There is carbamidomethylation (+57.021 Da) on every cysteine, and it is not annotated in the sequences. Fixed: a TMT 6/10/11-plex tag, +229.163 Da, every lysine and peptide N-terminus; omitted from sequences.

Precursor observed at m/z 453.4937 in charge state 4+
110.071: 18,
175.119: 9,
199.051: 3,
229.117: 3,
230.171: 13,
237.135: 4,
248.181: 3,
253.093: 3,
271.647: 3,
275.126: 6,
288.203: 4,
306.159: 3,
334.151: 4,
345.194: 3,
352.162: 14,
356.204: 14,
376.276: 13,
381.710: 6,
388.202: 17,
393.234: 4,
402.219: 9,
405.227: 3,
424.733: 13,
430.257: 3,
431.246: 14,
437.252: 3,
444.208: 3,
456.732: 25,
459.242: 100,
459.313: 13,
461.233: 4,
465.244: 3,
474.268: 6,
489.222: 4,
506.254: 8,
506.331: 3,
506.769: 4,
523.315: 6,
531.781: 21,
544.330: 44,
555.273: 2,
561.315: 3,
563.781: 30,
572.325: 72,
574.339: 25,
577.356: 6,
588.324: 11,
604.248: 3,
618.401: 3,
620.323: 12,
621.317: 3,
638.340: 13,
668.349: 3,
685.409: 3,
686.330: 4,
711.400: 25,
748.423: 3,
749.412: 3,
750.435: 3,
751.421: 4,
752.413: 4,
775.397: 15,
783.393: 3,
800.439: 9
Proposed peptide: DGGLLDVHHDM(ox)K (prob. 99%)
Chemical formula: C72[13C]8H129N19[15N]2O24S
Calculated mass: 1809.9449 Da
Precursor mass error: +0.4 ppm
Bond coverage: 11 of 11
Protein match: threonine synthase (CHLRE_10g451900v5, A8HZZ1)
Position in protein: 76-87
Protein's organism: Chlamydomonas reinhardtii
Stretches of unproven order: none
Peak assignments: 110.071 imm(H), 229.117 int LD, 230.171 tag ion, 237.135 int VH, 253.093 int HD, 275.126 int HH, 345.194 b1, 352.162 int DVH, 356.204 y4-CH4SO(2+), 376.276 y1, 388.202 y4(2+), 402.219 b2, 424.733 y5-CH4SO(2+), 431.246 a3, 456.732 y5(2+), 459.242 b3, 459.313 y2-CH4SO, 465.244 int LDVH, 489.222 int DVHH, 523.315 y2, 531.781 y7-CH4SO(2+), 544.330 a4, 563.781 y7(2+), 572.325 b4, 574.339 y3-CH4SO, 588.324 y8-CH4SO(2+), 620.323 y8(2+), 621.317 y3-NH3, 638.340 y3, 668.349 y9-NH3(2+), 685.409 b5, 711.400 y4-CH4SO, 775.397 y4, 800.439 b6

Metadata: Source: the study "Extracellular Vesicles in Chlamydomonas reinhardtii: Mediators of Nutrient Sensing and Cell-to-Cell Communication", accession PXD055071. The sample was sourced from Chlamydomonas reinhardtii. Sample conditions: material: extracellular vesicles from culture medium. The protease here was trypsin. The instrument in this experiment was Orbitrap Fusion; ions were fragmented by HCD.